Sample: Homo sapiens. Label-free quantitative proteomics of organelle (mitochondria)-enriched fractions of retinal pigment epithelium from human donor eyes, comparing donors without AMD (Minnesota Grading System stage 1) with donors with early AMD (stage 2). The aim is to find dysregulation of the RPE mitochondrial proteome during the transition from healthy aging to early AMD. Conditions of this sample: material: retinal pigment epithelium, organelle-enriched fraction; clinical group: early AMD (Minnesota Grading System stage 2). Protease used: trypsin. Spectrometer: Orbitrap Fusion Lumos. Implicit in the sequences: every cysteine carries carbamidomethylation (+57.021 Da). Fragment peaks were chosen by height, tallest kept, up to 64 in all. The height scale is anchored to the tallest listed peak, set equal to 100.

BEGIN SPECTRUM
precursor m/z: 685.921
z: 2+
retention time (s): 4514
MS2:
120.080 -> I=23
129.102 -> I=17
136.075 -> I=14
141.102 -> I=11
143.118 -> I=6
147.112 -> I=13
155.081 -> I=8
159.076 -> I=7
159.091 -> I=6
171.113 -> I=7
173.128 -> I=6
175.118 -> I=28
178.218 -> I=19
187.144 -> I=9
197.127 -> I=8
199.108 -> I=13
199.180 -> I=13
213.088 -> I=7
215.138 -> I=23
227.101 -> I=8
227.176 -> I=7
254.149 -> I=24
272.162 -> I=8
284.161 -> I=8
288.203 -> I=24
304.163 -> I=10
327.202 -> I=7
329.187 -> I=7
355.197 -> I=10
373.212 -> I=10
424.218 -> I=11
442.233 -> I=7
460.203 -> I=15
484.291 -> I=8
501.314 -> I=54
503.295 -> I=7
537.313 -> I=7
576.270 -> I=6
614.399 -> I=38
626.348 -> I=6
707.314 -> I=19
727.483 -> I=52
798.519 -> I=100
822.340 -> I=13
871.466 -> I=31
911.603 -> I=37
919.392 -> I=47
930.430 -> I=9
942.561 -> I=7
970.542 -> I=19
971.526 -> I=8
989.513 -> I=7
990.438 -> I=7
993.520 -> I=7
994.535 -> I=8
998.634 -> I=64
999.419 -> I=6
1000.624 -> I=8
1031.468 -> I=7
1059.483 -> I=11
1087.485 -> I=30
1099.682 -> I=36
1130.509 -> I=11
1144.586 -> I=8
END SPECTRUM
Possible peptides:
  GTLTSLALLPTKR (confident)
Elemental formula: C61H111N17O18 | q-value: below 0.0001 | Taxon: Homo sapiens
Fragment assignments:
y7: 798.519
y9: 998.634
y4: 501.314
y6: 727.483
y5: 614.399
y8: 911.603
y10: 1099.682
y1: 175.118
b3-H2O: 254.149
int. TL: 215.138
int. LL-CO: 199.180
int. PT: 199.108
b4: 373.212
b4-H2O: 355.197
int. TL-CO: 187.144
int. TL-H2O: 197.127
b3: 272.162
y4-NH3: 484.291
b2: 159.076
int. PTK: 327.202
int. LL: 227.176
b5-H2O: 442.233
int. PT-CO: 171.113
b7-H2O: 626.348
Probably co-isolated: KGFIGPGVDVPAPDMNTGER [z=3] - y2 304.163, b5 503.295, y5 576.270, y6 707.314, y7 822.340, b9 871.466, y8 919.392, b10 970.542, y10 1087.485